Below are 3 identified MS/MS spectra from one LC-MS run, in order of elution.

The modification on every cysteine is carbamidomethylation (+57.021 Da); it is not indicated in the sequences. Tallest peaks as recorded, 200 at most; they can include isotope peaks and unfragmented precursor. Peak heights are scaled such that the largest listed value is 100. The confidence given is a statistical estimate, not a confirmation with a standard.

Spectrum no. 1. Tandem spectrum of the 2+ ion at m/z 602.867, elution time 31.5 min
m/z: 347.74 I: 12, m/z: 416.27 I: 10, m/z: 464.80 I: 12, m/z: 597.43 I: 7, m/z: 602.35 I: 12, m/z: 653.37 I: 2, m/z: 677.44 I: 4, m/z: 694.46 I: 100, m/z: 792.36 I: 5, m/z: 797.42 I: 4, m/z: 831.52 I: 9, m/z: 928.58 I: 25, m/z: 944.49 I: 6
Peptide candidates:
* LYPHPPVLIR, fairly confident
PTMs: none
Formula: C59H93N15O12
Matched intensity: 83%
Bonds covered: 3 of 9
Observed mass: 1203.719 Da
Peaks accounted for: 694.46 = y6 | 347.74 = y6 2+ | 831.52 = y7 +H | 416.27 = y7 2+ | 928.58 = y8 +P | 464.80 = y8 2+ | 677.44 = y6-NH3

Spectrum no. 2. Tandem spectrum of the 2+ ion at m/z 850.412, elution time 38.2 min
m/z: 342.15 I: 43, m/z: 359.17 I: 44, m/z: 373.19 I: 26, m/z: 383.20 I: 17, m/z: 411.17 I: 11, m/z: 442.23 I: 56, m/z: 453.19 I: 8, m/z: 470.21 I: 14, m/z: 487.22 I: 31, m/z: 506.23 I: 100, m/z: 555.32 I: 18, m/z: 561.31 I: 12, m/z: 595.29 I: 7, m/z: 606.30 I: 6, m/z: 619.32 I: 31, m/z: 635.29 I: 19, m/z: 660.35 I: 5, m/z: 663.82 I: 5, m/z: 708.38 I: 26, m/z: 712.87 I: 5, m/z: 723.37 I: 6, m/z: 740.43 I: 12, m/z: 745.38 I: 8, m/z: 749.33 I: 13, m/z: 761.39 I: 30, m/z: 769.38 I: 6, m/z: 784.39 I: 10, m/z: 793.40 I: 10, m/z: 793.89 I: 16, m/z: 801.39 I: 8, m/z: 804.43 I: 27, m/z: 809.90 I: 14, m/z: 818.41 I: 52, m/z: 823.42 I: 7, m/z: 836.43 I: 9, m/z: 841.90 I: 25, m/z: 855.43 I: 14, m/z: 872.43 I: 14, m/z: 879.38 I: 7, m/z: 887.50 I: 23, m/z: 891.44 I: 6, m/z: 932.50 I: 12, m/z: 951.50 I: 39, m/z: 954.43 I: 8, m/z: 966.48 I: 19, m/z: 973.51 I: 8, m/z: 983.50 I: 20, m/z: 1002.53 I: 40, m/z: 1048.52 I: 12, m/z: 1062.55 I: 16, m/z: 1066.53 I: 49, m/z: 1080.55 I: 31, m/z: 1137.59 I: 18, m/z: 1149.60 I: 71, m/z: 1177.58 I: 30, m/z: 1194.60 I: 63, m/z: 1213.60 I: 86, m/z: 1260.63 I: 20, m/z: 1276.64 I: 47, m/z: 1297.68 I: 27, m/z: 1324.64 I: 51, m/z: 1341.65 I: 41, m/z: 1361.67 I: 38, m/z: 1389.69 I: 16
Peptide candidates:
* NPFQFDFGKLPDM[Oxidation]K, confident
PTMs: oxidation on M13
Formula: C79H114N18O22S
Matched intensity: 67%
Bonds covered: 8 of 13
Observed mass: 1698.809 Da
Peaks accounted for: 506.23 = y4 | 619.32 = y5 +L | 804.43 = y7 +GK | 951.50 = y8 +F | 1066.53 = y9 +D | 1213.60 = y10 +F | 1341.65 = y11 +Q | 793.40 = y13 2+ +PF | 359.17 = b3 +NPF | 487.22 = b4 +Q | 749.33 = b6 +FD | 1194.60 = b10 | 442.23 = y4-CH4SO | 555.32 = y5-CH4SO | 740.43 = y7-CH4SO | 887.50 = y8-CH4SO | 1002.53 = y9-CH4SO | 1048.52 = y9-H2O | 1149.60 = y10-CH4SO | 1324.64 = y11-NH3 | 761.39 = y13-CH4SO 2+ | 784.39 = y13-H2O 2+ | 342.15 = b3-NH3 | 470.21 = b4-NH3 | 879.38 = b7-NH3 | 1177.58 = b10-NH3 | 818.41 = precursor-CH4SO 2+ | 841.90 = precursor-NH3 2+ | 793.89 = y13 2+ M+1

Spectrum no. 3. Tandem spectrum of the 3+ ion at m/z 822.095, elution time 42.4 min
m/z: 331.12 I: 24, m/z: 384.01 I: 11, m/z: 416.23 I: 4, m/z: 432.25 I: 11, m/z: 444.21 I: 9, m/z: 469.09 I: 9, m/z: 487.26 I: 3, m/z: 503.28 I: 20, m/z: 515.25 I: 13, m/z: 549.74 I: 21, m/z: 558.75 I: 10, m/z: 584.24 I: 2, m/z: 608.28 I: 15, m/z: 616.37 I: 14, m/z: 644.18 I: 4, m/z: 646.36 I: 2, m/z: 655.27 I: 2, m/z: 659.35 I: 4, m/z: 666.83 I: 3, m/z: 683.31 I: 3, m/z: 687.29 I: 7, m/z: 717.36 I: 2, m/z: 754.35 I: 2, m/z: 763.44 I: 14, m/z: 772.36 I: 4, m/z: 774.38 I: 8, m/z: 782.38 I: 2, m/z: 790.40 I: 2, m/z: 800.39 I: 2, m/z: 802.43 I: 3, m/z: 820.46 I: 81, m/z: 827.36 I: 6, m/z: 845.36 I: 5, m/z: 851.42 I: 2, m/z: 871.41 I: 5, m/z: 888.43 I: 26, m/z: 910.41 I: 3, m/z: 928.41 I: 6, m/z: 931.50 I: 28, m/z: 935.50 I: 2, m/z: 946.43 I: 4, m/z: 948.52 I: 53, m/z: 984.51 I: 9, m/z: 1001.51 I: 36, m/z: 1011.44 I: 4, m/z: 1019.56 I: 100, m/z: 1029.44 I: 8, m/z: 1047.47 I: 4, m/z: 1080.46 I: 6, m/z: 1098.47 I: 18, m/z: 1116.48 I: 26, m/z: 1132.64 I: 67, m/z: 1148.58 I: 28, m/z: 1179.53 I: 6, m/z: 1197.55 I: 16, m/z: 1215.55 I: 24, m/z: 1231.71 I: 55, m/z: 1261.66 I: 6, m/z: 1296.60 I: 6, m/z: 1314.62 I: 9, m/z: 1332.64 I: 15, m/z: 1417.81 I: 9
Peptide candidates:
* TNDLAGDGTTTSVVLAQGFIAEGVK, confident
PTMs: none
Formula: C106H174N28O39
Matched intensity: 68%
Bonds covered: 16 of 24
Observed mass: 2463.263 Da
Peaks accounted for: 432.25 = y4 | 503.28 = y5 +A | 616.37 = y6 +I | 763.44 = y7 +F | 820.46 = y8 +G | 948.52 = y9 +Q | 1019.56 = y10 +A | 1132.64 = y11 +L | 1231.71 = y12 +V | 1417.81 = y14 +SV | 331.12 = b3 +TND | 444.21 = b4 +L | 515.25 = b5 +A | 687.29 = b7 +GD | 845.36 = b9 +GT | 946.43 = b10 +T | 1047.47 = b11 +T | 1332.64 = b14 +SVV | 802.43 = y8-H2O | 931.50 = y9-NH3 | 827.36 = b9-H2O | 928.41 = b10-H2O | 1029.44 = b11-H2O | 1116.48 = b12-H2O | 1215.55 = b13-H2O | 1314.62 = b14-H2O

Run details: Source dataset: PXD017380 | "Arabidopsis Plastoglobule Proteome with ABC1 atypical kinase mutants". Sample from Arabidopsis thaliana. Experimental condition: strain: Col-0; time: 2.5 weeks growth; medium: soil, 16 hour photoperiod. enzyme=trypsin. Tandem mass spectra were obtained on Q Exactive.